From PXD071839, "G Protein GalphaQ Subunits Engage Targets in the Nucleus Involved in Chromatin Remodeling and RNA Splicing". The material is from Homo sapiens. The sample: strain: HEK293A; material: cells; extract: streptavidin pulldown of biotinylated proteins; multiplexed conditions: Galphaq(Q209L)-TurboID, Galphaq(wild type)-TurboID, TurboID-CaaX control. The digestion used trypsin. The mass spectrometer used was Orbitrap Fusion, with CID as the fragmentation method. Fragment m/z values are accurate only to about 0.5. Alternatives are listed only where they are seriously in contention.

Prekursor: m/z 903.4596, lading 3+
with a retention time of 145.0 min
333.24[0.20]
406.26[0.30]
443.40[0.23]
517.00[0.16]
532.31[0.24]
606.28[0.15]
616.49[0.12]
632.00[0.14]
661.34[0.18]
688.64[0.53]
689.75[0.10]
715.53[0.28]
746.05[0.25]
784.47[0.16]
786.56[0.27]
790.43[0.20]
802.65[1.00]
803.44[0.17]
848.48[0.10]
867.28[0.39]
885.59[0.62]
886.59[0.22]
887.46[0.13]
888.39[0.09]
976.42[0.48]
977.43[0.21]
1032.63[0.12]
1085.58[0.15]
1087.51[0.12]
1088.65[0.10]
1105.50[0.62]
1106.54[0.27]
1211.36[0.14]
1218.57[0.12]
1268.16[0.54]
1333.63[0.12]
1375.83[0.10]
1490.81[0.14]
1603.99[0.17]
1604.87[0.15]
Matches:
#1 (tmtpro)-TPLVAVFDDLDIEADEEDELR - 0.99
Modified residues: a TMTpro tag on the N-terminus | Calculated monoisotopic mass: 2707.3401 Da | Intensity explained: 82% | Cleavages seen: 15 of 20 | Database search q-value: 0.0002 | Taxon: Homo sapiens | Precursor neutral mass: 2707.357 Da | Order not shown by the fragments: P2-L3, A14-D15, D18-E19, L20-R21
Annotated peaks: 406.26 b1, 443.40 b6++, 517.00 b7++, 532.31 y4, 616.49 b3, 632.00 b9++, 661.34 y5, 688.64 b10++, 715.53 b4, 746.05 b11++, 786.56 b5, 790.43 y6, 802.65 b12++, 867.28 b13++, 885.59 b6, 886.59 b6 iso1, 976.42 y8, 977.43 y8 iso1, 1032.63 b7, 1087.51 y9-H2O, 1088.65 y9-H2O iso1, 1105.50 y9, 1106.54 y9 iso1, 1211.36 b19++, 1218.57 y10, 1333.63 y11, 1375.83 b10, 1490.81 b11, 1603.99 b12, 1604.87 b12 iso1